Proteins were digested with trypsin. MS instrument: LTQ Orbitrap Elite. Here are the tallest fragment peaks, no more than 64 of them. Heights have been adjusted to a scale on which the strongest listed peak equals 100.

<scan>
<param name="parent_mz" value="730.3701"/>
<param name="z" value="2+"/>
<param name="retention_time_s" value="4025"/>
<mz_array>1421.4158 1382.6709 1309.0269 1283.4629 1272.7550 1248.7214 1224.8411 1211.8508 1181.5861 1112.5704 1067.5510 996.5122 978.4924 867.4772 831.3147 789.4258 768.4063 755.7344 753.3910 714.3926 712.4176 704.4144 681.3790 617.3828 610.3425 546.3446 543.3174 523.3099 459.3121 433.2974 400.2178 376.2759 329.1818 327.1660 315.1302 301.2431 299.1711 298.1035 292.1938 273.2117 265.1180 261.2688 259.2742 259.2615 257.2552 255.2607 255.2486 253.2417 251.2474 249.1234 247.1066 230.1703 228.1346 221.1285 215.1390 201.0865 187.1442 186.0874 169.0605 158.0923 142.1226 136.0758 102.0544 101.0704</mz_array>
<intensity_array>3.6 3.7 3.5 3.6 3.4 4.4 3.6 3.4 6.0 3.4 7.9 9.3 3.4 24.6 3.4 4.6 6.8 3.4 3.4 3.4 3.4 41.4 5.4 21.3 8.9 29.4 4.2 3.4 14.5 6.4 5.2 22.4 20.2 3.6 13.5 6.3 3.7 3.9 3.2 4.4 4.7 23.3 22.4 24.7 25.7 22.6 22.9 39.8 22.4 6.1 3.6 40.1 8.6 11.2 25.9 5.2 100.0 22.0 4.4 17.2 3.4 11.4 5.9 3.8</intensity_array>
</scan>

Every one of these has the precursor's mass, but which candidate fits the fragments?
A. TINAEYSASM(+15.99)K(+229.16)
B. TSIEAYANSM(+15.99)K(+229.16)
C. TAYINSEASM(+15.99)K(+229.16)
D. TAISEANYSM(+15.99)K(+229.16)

A. For the b and y ions, the match counts are 8 for A, 3 for B, 4 for C and 3 for D.

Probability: 99%
Assignments: 102.05 E immonium, 136.08 Y immonium, 187.14 a2, 215.14 b2, 230.17 tag ion, 299.17 internal INA, 315.13 internal NAE, 329.18 b3, 376.28 y1, 400.22 b4, 459.31 y2-CH4SO, 523.31 y2, 546.34 y3-CH4SO, 610.34 y3, 617.38 y4-CH4SO, 681.38 y4, 704.41 y5-CH4SO, 768.41 y5, 867.48 y6-CH4SO, 996.51 y7-CH4SO, 1067.55 y8-CH4SO